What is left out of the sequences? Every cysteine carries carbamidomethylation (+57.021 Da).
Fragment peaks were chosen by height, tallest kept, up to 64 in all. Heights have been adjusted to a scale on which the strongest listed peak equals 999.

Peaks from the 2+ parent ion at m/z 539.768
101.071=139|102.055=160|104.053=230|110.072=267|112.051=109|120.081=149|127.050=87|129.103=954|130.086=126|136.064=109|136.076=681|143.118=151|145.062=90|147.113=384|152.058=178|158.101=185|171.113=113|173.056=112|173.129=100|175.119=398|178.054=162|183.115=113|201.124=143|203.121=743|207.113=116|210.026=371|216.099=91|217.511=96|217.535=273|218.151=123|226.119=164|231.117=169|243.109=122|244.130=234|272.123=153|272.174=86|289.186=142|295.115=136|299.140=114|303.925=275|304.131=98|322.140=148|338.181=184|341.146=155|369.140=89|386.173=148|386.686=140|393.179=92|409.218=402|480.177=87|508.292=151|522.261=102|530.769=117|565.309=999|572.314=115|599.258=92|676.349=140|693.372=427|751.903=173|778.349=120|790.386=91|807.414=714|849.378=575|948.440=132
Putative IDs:
1. N(+0.98)GVNQGVAYR (0.98)
Chemical formula: C45H71N15O16; Share of listed intensity explained: 38%; Cleavages seen: 8 of 9; From protein: Set1/Ash2 histone methyltransferase complex subunit ASH2 (Ash2l, Q91X20); Order taken from the database: N1-G2
Annotated peaks:
175.119	y1
338.181	y2
409.218	y3
508.292	y4
565.309	y5
693.372	y6
807.414	y7
173.056	b2
272.123	b3
386.173	b4
676.349	y6-NH3
790.386	y7-NH3
369.140	b4-NH3
145.062	a2
244.130	a3
530.769	parent-H2O^2
101.071	immonium Q
136.076	immonium Y

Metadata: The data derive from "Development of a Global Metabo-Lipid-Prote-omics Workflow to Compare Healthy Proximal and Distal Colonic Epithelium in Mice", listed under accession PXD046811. The sample originates from Mus musculus. Recorded for this sample: genotype: wild type; health: healthy. Proteins were cut into peptides with trypsin. Note that the data were acquired on Q Exactive HF-X with HCD fragmentation.